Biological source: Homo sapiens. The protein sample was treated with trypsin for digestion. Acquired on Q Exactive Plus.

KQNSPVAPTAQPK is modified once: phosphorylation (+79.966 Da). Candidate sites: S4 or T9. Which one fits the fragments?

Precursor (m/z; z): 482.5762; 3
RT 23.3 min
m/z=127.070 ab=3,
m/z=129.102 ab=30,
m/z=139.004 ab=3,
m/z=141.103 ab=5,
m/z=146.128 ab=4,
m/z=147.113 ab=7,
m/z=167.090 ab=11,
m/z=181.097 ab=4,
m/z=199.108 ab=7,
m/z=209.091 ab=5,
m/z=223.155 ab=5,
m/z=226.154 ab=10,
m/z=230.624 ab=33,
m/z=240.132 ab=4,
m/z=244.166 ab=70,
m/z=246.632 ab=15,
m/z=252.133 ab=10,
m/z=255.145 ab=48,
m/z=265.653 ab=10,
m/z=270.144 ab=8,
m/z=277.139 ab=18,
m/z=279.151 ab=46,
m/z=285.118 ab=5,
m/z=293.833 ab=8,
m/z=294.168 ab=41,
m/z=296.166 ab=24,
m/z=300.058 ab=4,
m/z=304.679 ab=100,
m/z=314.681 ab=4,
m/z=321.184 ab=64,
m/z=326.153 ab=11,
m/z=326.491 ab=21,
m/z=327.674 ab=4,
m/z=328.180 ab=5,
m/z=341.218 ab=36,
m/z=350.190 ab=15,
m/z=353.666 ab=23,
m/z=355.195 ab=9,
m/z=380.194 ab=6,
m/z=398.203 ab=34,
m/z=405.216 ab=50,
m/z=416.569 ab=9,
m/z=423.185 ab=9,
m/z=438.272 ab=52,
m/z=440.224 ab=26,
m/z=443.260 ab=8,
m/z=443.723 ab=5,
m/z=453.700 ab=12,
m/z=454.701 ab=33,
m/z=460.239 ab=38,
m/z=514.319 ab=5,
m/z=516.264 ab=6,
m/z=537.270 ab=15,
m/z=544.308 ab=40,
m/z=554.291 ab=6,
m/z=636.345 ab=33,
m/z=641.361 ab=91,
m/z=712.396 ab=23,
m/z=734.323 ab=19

Fits S4, not T9: y6^2+ at 321.184, y5 at 544.308 and y6 at 641.361. site: S4 | peptide: KQNS(+79.97)PVAPTAQPK.

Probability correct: 99%
Annotated peaks: 147.113 y1; 244.166 y2; 443.260 y4; 544.308 y5; 641.361 y6; 321.184 y6^2+; 712.396 y7; 734.323 b6; 129.102 y1-18; 226.154 y2-18; 355.195 y3-17; 240.132 b2-17; 440.224 b4-98; 636.345 b6-98; 252.133 int(APT-18); 270.144 int(APT); 398.203 int(PTAQ)